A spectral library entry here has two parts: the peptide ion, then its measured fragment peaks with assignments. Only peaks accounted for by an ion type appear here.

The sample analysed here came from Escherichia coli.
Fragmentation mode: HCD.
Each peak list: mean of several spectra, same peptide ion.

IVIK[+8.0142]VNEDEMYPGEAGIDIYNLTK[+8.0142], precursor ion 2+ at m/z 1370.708
102.055, 4% imm(E)
136.075, 30% imm(Y)
137.116, 100% y_1-H2O
155.127, 11% y_1
185.165, 34% a_2
213.159, 60% b_2
238.163, 4% y_2-H2O
242.148, 5% internal-AGI
256.174, 17% y_2
284.123, 19% internal-PGE
286.139, 7% internal-GID
311.171, 4% internal-NLT-H2O
326.243, 9% b_3
329.181, 4% internal-NLT
355.160, 13% internal-PGEA
357.176, 9% internal-AGID
369.258, 9% y_3
412.181, 9% internal-PGEAG
462.352, 5% b_4
466.274, 4% y_4-NH3
483.301, 14% y_4
488.161, 7% internal-NEDE
525.266, 11% internal-PGEAGI
543.410, 12% b_5-H2O
561.420, 19% b_5
646.363, 16% y_5
759.447, 12% y_6
874.477, 8% y_7
1044.580, 5% y_9
1398.733, 12% y_13
Estimated confidence: 99%

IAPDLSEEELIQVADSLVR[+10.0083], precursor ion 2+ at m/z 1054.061
101.071, 8% imm(Q)
102.055, 5% imm(E)
141.102, 9% internal-AP-CO
157.133, 8% a_2
169.097, 7% internal-AP
185.092, 19% internal-PD-CO
185.127, 34% b_2
213.086, 100% internal-PD
215.138, 8% internal-EL-CO
217.081, 8% internal-SE
229.118, 6% internal-DL
241.081, 5% internal-EE-H2O
242.149, 5% internal-IQ
243.133, 5% internal-EL
259.092, 8% internal-EE
284.123, 15% internal-APD
284.195, 5% y_2
326.170, 36% internal-PDL
346.123, 6% internal-SEE
369.212, 7% a_4
397.207, 8% b_4
413.202, 12% internal-PDLS
475.166, 5% internal-SEEE
484.310, 65% y_4
542.244, 9% internal-PDLSE
599.337, 11% y_5
670.374, 25% y_6
671.287, 8% internal-PDLSEE
769.442, 21% y_7
879.489, 8% y_8-H2O
880.477, 10% y_8-NH3
897.500, 38% y_8
1010.584, 37% y_9
1123.668, 22% y_10
1252.710, 16% y_11
1381.753, 13% y_12
1510.796, 7% y_13
1597.826, 12% y_14
Estimated confidence: 99%

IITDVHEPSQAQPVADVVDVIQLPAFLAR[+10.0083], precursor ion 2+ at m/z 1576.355
101.071, 17% imm(Q)
110.071, 100% imm(H)
120.081, 32% imm(F)
141.102, 10% internal-PA-CO
169.097, 18% internal-PA
169.133, 12% internal-PV-CO
183.149, 10% internal-LP-CO
185.127, 40% y_1
197.128, 16% internal-PV
199.180, 38% a_2
211.144, 10% internal-LP
215.139, 12% internal-IT
216.097, 15% internal-SQ
217.081, 16% internal-TD
226.118, 9% internal-QP
227.175, 41% b_2
237.134, 22% internal-VH
239.113, 16% internal-HE-CO
249.098, 22% internal-HE-H2O
256.164, 10% y_2
267.108, 42% internal-HE
268.165, 9% internal-PVA
295.139, 11% internal-PSQ-H2O
312.155, 10% internal-ITD-H2O
313.149, 14% internal-PSQ
316.149, 19% internal-TDV
316.165, 13% internal-PAF
330.165, 13% internal-ITD
352.161, 11% internal-DVH
366.176, 30% internal-VHE
383.191, 16% internal-PVAD
384.187, 14% internal-PSQA
425.214, 9% internal-QAQP
425.238, 9% b_4-H2O
443.249, 47% b_4
453.208, 24% internal-TDVH
481.203, 12% internal-DVHE
514.322, 18% a_5
542.317, 25% b_5
651.381, 37% a_6
679.376, 71% b_6
684.405, 84% y_6
780.422, 22% a_7
797.489, 22% y_7
808.418, 79% b_7
925.548, 19% y_8
1038.631, 17% y_9
1137.700, 44% y_10
1252.726, 11% y_11
1450.863, 19% y_13
1833.046, 21% y_17
Estimated confidence: 99%